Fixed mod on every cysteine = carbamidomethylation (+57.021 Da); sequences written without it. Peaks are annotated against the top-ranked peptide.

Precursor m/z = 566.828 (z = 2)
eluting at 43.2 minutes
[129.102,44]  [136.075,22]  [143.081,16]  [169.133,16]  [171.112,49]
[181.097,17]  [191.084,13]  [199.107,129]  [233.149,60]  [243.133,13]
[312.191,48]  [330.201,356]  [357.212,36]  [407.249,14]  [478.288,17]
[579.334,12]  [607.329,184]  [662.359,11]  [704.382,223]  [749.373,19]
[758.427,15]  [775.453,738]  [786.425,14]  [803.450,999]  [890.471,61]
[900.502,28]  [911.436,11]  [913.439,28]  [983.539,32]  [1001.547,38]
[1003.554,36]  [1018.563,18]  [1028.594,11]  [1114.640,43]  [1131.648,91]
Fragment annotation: 171.11 -> internal-PT-CO, 181.10 -> internal-PT-H2O, 199.11 -> internal-PT, 233.15 -> y2, 312.19 -> y3-H2O, 330.20 -> y3, 407.25 -> b3, 478.29 -> b4, 579.33 -> a5, 607.33 -> b5, 704.38 -> b6, 775.45 -> a7, 786.43 -> b7-NH3, 803.45 -> b7, 900.50 -> b8, 983.54 -> b9-H2O, 1001.55 -> b9
First choice: RLHAEPVPTL (confidence 99%)
Modified residues: none | Molecular formula: C51H85N15O14 | Intensity explained: 85% | Backbone bonds with an ion: 7 of 9 | Protein: Sialoadhesin (SIGLEC1, Q9BZZ2) | Residues: 1487-1496 | Measured neutral mass: 1131.641 Da | Order not fixed by the main ion series: R1-H3

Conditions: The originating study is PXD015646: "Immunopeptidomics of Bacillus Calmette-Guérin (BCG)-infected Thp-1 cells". Recorded for this sample: organism: Homo sapiens infected with Mycobacterium bovis BCG; strain: THP-1; material: macrophage-like cells (PMA-differentiated); treatment: infection with BCG-GFP; extract: HLA class I-bound peptides (W6/32 immunoprecipitation); fraction: pooled odd HPLC fractions. Protease digestion: not performed. The measurements were made on Orbitrap Fusion Lumos.